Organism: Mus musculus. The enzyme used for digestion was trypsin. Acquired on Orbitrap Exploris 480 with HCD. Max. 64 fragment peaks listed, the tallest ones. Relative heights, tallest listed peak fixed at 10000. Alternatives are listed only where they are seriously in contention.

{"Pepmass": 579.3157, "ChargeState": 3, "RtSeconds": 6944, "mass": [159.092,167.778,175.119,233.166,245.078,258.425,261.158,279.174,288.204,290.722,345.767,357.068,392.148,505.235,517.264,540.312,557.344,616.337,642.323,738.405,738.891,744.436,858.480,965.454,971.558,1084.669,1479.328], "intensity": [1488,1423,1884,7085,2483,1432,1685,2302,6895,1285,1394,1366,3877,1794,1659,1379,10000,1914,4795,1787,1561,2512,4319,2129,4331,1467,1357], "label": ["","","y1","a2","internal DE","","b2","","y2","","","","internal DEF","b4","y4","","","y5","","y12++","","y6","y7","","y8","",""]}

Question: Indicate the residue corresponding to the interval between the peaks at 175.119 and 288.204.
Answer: Spacing 113.085 -> leucine or isoleucine (L/I), residue mass 113.084.

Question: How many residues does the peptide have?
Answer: Peptide length = 14 residues.

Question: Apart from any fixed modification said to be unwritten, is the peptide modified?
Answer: The answer is no.

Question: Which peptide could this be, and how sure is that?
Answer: FLDEFLLNKVNDLR
Assignment confidence: 0.99

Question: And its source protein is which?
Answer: Unconventional myosin-IXb (Myo9b, Q9QY06), residues 1472 to 1485.

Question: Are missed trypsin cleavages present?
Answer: Missed cleavage count: 1; located after K9.

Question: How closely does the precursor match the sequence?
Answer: theoretical_mz=579.3174; error=-3.0 ppm.